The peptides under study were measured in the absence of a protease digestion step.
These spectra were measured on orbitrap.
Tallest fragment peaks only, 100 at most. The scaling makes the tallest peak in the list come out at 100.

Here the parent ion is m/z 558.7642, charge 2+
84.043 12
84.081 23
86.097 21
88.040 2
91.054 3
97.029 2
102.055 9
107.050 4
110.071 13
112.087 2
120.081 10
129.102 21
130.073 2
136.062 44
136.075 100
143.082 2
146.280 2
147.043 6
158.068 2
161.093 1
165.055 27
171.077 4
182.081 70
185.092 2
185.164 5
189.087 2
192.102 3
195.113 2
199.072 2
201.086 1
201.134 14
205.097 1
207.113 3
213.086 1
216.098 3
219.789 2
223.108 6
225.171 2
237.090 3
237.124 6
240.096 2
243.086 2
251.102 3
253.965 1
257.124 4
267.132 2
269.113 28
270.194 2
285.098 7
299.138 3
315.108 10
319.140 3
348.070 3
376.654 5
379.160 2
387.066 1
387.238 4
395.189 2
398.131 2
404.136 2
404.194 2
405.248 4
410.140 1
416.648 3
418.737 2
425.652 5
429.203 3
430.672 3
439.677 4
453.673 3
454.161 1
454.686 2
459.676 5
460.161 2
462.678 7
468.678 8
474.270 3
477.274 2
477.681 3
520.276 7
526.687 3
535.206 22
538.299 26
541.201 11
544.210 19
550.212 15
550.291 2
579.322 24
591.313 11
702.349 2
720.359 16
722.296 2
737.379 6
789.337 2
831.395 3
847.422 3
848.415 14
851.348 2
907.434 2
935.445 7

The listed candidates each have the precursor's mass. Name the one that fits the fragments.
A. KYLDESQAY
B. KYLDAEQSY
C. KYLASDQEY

The answer is B.

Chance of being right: 99%
Ion assignments: 182.081 = y1+ +Y, 269.113 = y2+ +S, 405.248 = b3+ +KYL, 520.276 = b4+ +D, 591.313 = b5+ +A, 720.359 = b6+ +E, 848.415 = b7+ +Q, 935.445 = b8+ +S, 251.102 = y2-H2O+, 379.160 = y3-H2O+, 387.238 = b3-H2O+, 702.349 = b6-H2O+, 831.395 = b7-NH3+, 84.081 = immonium K-NH3, 86.097 = immonium L/I, 88.040 = immonium D, 102.055 = immonium E, 136.075 = immonium Y